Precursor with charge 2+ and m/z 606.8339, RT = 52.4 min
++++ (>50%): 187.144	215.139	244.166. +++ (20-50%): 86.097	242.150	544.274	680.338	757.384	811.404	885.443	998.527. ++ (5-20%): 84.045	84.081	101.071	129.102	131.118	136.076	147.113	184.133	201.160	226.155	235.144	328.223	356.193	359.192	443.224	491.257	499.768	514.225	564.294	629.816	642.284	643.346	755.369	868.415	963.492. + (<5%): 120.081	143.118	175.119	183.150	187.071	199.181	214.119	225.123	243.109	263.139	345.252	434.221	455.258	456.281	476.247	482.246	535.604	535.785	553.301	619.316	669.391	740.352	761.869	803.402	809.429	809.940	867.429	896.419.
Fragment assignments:
a2 187.14
b2 215.14
y2 244.17
imm. L/I 86.10
y7 757.38
y5 544.27
y9 998.53
y8 885.44
int(LQ) 242.15
y1-H2O 129.10
y8-NH3 868.42
y6 643.35
b3 328.22
y9-NH3²⁺ 491.26
imm. Q 101.07
y9²⁺ 499.77
y2-H2O 226.16
imm. K-NH3 84.08
y3 359.19
imm. Q-NH3 84.05
int(LQN) 356.19
y1 147.11
y8²⁺ 443.22
y8-H2O²⁺ 434.22
b5-NH3 553.30
b4 456.28
y8-H2O 867.43
y7-NH3 740.35
b6 669.39
int(LQNV) 455.26
int(QN) 243.11
int(NV) 214.12
Candidates: {"TLLQNVGQDPK": "almost certain, 99%"}
Modified residues: none
Molecular formula: C52H89N15O18
Calculated monoisotopic mass: 1211.6510 Da
Precursor error: +1.9 ppm
Explained intensity: 72%
Cleavages seen: 8 of 10
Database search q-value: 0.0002
From protein: Uncharacterized protein (WBGene00104946, A0A8R1YFW3)
Position in protein: 3442-3452
Precursor neutral mass: 1211.653 Da

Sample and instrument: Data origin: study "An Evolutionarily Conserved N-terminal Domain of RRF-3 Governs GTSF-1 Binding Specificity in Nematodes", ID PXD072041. The study's record names Caenorhabditis briggsae and Pristionchus pacificus. Experimental condition: material: whole animals (gravid adults); genotype: wild type; treatment: IgG control (rabbit IgG); time: adult; extract: immunoprecipitation. Digest: trypsin. Measured on Q Exactive Plus (HCD).